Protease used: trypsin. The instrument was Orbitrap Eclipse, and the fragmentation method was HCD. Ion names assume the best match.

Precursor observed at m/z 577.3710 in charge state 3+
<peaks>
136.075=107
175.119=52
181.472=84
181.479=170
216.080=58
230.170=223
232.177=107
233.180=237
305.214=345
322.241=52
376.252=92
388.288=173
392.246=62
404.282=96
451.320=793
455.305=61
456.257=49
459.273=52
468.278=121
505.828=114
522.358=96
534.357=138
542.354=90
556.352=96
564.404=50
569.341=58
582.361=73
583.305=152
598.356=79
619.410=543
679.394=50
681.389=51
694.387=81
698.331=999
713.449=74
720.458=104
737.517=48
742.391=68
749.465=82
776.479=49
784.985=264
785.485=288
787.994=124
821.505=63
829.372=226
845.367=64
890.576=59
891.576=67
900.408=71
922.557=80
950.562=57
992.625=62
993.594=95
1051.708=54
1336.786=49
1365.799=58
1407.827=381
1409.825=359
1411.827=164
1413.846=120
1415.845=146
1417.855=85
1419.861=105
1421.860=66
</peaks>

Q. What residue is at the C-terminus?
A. The residue is lysine (K).

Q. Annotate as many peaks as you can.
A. y1+ +K[TMTpro] 451.320, y2+ +A 522.358, y3+ +P 619.410, y4+ +T 720.458, y5+ +T 821.505, y6+ +T 922.557, y7+ +A 993.594, b1+ +[TMTpro]-K[TMTpro] 737.517, b3++ +AT 455.305, b4++ +T 505.828, b5++ +T 556.352, tag ion 305.214

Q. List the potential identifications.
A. [TMTpro]-K[TMTpro]ATTTPAK[TMTpro]
Conf.: 0.99